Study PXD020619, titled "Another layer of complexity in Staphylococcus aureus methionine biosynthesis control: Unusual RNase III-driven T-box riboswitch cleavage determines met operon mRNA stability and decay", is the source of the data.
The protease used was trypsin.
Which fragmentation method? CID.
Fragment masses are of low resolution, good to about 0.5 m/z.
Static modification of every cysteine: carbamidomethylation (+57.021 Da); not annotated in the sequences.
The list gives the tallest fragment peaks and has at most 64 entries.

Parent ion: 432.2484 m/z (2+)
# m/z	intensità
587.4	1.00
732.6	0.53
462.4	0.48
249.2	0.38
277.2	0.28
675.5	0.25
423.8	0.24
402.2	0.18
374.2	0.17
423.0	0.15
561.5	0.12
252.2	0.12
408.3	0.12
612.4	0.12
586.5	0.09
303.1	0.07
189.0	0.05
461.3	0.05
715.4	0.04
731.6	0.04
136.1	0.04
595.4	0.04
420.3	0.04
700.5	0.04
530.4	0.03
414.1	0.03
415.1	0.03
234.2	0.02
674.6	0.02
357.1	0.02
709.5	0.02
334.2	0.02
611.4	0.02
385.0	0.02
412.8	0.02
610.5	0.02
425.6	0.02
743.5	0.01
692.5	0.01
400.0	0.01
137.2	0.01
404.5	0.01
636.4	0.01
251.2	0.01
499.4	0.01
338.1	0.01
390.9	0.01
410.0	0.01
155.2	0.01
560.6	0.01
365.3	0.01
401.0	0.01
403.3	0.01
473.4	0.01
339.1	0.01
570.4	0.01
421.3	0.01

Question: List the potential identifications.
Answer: MGNVPLPK(+8) 99%

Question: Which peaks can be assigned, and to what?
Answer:
y2: 252.2
y4: 462.4
y5: 561.5
y6: 675.5
y7: 732.6
b2: 189.0
b3: 303.1
b4: 402.2
b6: 612.4
b7: 709.5
y2-H2O: 234.2
y7-NH3: 715.4
b6-NH3: 595.4
a4: 374.2
b4 isotope: 403.3

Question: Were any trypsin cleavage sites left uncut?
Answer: None present.

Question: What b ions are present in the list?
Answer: b2, b3, b4, b6 and b7.

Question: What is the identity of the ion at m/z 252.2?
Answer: m/z 252.2 is labelled y2, which refers to the last 2 residues (PK), charge 1+.